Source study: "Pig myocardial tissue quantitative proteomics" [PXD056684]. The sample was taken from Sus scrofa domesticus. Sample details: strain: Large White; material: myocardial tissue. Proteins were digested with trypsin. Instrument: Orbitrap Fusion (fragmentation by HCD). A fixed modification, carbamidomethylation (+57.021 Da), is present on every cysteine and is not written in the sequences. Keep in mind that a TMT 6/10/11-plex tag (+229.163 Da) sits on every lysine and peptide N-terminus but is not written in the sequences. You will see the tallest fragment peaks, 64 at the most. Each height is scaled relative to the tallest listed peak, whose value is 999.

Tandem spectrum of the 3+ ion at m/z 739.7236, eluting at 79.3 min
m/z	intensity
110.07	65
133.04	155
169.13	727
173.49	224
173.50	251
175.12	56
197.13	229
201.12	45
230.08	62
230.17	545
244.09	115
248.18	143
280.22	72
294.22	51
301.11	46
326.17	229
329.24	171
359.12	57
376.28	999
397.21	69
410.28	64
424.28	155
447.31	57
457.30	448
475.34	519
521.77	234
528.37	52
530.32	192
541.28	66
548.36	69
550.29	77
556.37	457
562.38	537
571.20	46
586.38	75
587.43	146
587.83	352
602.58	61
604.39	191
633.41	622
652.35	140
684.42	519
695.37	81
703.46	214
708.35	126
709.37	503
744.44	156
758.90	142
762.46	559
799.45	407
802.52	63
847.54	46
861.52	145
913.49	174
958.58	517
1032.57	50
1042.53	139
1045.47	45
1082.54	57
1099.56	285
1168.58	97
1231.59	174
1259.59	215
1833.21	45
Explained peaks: C(cam) immonium at 133.04, internal-PV-CO at 169.13, internal-PV at 197.13, internal-DN at 230.08, cleaved tag at 230.17, internal-QD at 244.09, internal-NEG at 301.11, internal-PVE at 326.17, b1 at 329.24, internal-DNE at 359.12, y1 at 376.28, internal-PVEA at 397.21, b2 at 457.30, y2 at 475.34, a3 at 528.37, b3 at 556.37, y3 at 562.38, y4 at 633.41, b4 at 684.42, y5-H2O at 744.44, y5 at 762.46, b5 at 799.45, y6 at 861.52, b6 at 913.49, y7 at 958.58, b7 at 1042.53, b8-NH3 at 1082.54, b8 at 1099.56, a9 at 1231.59, b9 at 1259.59
Top candidate: VQVQDNEGCPVEASVK
Probability correct: 0.99
Molecular formula: C88[13C]8H159N23[15N]2O32S
Monoisotopic mass: 2216.1513 Da
Backbone bonds with an ion: 15 of 15
From protein: Filamin A, alpha (FLNA, A0A0B8RSX6)
Protein positions: 709-724
Organism: Sus scrofa
Observed mass: 2216.149 Da
Residues the ladder does not order: none
Likely also present: KPYPDDENVVEVK, 3+, precursor 740.42. Ions: y3 at 604.39, y4 at 703.46, y5 at 802.52, b3 at 847.54